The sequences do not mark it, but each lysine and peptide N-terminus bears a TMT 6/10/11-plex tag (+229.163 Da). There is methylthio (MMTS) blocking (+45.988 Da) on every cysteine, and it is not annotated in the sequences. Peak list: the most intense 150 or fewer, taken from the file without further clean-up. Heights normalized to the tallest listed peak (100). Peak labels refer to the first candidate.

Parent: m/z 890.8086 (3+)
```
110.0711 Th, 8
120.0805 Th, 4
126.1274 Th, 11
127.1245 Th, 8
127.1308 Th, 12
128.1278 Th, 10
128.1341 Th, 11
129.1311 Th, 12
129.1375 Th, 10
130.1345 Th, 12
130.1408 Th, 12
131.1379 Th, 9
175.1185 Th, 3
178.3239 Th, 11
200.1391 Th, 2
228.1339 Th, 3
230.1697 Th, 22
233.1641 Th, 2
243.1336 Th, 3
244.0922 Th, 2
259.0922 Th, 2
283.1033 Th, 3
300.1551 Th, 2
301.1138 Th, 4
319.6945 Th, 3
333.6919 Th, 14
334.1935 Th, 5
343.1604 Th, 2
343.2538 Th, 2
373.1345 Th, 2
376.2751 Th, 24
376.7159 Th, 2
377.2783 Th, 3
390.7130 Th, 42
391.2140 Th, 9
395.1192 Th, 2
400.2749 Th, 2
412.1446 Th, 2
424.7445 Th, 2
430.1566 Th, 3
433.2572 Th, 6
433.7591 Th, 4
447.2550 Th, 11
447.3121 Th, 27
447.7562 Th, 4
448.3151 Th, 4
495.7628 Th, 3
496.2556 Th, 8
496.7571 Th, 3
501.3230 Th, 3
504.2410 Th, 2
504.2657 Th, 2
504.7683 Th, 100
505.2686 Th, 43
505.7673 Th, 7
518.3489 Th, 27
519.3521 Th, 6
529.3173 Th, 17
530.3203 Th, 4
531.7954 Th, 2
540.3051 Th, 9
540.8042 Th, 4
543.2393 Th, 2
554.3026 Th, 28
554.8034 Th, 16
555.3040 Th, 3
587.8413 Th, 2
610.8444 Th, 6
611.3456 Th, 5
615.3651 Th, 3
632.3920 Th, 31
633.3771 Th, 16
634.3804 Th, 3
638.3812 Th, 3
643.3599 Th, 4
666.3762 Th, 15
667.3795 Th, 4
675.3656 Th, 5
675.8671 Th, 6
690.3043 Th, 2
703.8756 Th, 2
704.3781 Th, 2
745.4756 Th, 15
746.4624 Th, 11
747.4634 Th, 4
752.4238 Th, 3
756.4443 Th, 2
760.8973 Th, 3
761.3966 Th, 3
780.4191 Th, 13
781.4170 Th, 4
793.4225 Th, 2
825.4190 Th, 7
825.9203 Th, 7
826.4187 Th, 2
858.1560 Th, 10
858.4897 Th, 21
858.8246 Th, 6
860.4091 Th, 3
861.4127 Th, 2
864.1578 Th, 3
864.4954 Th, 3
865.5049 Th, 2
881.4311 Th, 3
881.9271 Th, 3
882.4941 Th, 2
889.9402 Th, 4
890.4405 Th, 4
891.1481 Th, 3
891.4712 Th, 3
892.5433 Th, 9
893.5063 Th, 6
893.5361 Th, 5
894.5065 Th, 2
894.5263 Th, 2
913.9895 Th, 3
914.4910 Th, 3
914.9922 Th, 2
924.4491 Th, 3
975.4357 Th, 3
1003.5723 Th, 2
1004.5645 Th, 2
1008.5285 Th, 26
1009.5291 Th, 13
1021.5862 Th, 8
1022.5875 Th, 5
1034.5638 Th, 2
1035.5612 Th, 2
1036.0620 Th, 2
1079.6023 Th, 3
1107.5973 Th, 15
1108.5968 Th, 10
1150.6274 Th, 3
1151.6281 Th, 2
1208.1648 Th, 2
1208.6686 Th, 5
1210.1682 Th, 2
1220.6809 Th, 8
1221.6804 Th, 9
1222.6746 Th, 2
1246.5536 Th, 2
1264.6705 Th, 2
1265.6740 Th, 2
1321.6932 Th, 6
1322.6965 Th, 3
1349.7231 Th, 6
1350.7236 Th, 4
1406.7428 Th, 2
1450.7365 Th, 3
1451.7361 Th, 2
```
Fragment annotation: 110.07 = H immonium | 120.08 = F immonium | 126.13 = tag reporter | 127.12 = tag reporter | 127.13 = tag reporter | 128.13 = tag reporter | 128.13 = tag reporter | 129.13 = tag reporter | 129.14 = tag reporter | 130.13 = tag reporter | 130.14 = tag reporter | 131.14 = tag reporter | 200.14 = NI-CO internal | 228.13 = NI internal | 230.17 = intact tag | 243.13 = LE internal | 244.09 = NE internal | 259.09 = EQ(deam) internal | 283.10 = EGN-H2O internal | 300.16 = LEG internal | 301.11 = EGN internal | 333.69 = b4++ | 334.19 = b4++ 13C | 343.16 = NID internal | 343.25 = b1+ | 373.13 = NEQ(deam) internal | 376.28 = y1+ | 377.28 = y1+ 13C | 390.71 = b5++ | 391.21 = b5++ 13C | 400.27 = b2+ | 430.16 = EGNE internal | 447.26 = b6++ | 447.31 = y2+ | 447.76 = b6++ 13C | 448.32 = y2+ 13C | 495.76 = b7-H2O++ | 496.26 = b7-NH3++ | 496.76 = b7-NH3++ 13C | 501.32 = a3+ | 504.24 = Q(deam)FIN internal | 504.77 = b7++ | 505.27 = b7++ 13C | 505.77 = b7++ 13C2 | 518.35 = y3+ | 519.35 = y3+ 13C | 529.32 = b3+ | 530.32 = b3+ 13C | 554.30 = b8++ | 554.80 = b8++ 13C | 555.30 = b8++ 13C2 | 610.84 = b9++ | 611.35 = b9++ 13C | 615.37 = y4-NH3+ | 632.39 = y4+ | 638.38 = a4+ | 666.38 = b4+ | 667.38 = b4+ 13C | 675.37 = b10++ | 675.87 = b10++ 13C | 703.88 = b11++ | 704.38 = b11++ 13C | 745.48 = y5+ | 752.42 = a5+ | 760.90 = b12++ | 761.40 = b12++ 13C | 780.42 = b5+ | 781.42 = b5+ 13C | 825.42 = b13++ | 825.92 = b13++ 13C | 826.42 = b13++ 13C2 | 865.50 = a6+ | 881.43 = b14-NH3++ | 881.93 = b14-NH3++ 13C | 892.54 = y6+ | 893.51 = b6+ | 894.51 = b6+ 13C | 1008.53 = b7+ | 1009.53 = b7+ 13C | 1021.59 = y7+ | 1022.59 = y7+ 13C | 1079.60 = a8+ | 1107.60 = b8+ | 1108.60 = b8+ 13C | 1150.63 = y8+ | 1151.63 = y8+ 13C | 1220.68 = b9+ | 1221.68 = b9+ 13C | 1222.67 = b9+ 13C2 | 1264.67 = y9+ | 1265.67 = y9+ 13C | 1321.69 = y10+ | 1322.70 = y10+ 13C | 1349.72 = b10+ | 1350.72 = b10+ 13C | 1406.74 = b11+ | 1450.74 = y11+ | 1451.74 = y11+ 13C
Putative peptide: LGEHNIDVLEGNEQ(deam)FINAAK
P(correct): 0.98
Modified residues: deamidation on Q14 | Molecular formula: C112[13C]8H190N28[15N]2O38 | Intensity explained: 81% | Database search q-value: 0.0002 | Precursor neutral mass: 2669.404 Da | Residues the ladder does not order: none

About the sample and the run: The sample material stems from Mus musculus. Recorded for this sample: strain: C57BL/6J; material: quadriceps muscle; extract: TiO2 phosphopeptide enrichment (acetyl-lysine flow-through); sex: female; mixed groups: young, aged, aged + Corylin, pooled reference. The proteins had been digested by trypsin. Measurements were performed with Orbitrap Fusion Lumos as the instrument.